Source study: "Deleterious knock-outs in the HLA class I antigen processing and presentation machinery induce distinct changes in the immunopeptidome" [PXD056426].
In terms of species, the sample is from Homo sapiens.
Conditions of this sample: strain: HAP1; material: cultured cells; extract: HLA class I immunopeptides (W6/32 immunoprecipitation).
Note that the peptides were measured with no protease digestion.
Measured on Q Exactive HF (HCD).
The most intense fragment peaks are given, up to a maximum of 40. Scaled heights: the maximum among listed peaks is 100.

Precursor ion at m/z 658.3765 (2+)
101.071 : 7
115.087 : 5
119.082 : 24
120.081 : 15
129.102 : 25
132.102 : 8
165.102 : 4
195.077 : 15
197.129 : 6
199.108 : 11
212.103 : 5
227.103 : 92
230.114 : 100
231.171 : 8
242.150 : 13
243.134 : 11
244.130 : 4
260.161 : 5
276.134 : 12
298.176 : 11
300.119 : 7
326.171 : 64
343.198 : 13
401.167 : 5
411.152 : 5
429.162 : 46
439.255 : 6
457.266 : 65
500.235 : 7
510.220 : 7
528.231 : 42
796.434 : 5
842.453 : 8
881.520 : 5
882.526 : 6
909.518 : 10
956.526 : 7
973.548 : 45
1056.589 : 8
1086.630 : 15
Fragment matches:
y1: 132.102
y2: 260.161
y8: 973.548
y9: 1086.630
b2: 230.114
b3: 343.198
b7: 796.434
b8: 909.518
b9: 1056.589
y2-H2O: 242.150
y2-NH3: 243.134
y8-NH3: 956.526
b2-H2O: 212.103
b3-NH3: 326.171
a8: 881.520
int. PE-CO: 199.108
int. PE: 227.103
int. FQ: 276.134
Q immonium: 101.071
F immonium: 120.081
Peptide: TQLPERAIFQI (confidence 0.99)
PTMs: none; Theoretical neutral mass: 1314.7296 Da; Matched intensity: 59%; Protein match: Serine-protein kinase ATM (ATM, Q13315); Protein positions: 2268-2278; Order not shown by the fragments: T1-Q2, P4-A7